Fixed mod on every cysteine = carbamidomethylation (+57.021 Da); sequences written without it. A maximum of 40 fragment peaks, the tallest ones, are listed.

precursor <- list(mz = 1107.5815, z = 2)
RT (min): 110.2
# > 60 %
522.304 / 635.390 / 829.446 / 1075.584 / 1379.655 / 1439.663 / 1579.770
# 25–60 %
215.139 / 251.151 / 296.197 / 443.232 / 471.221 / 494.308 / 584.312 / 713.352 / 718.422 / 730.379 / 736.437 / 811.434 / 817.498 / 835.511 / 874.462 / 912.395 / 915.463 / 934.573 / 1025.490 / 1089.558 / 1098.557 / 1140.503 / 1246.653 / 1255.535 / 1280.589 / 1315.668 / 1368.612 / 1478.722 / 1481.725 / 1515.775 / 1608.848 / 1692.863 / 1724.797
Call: VTLAHLTVVQELCDM[+15.9949]DLLK
Est. probability: 90%
Mods: oxidation on M15; Error: +2.2 ppm; Source protein: Vitellogenin (NEMVEDRAFT_v1g205229, A7S177); Location: 487-505
Peak annotations: 215.139 -> TL internal, 251.151 -> HL internal, 296.197 -> b3-18, 494.308 -> a5, 522.304 -> b5, 635.390 -> b6, 718.422 -> b7-18, 736.437 -> b7, 817.498 -> b8-18, 835.511 -> b8, 915.463 -> y15^2+, 934.573 -> b9, 1075.584 -> p-64^2+, 1280.589 -> y10, 1379.655 -> y11, 1478.722 -> y12, 1515.775 -> y13-64, 1579.770 -> y13, 1692.863 -> y14

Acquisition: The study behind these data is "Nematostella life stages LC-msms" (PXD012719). Organism of origin: Nematostella vectensis. Digestion was done with trypsin. Instrument: Q Exactive, HCD.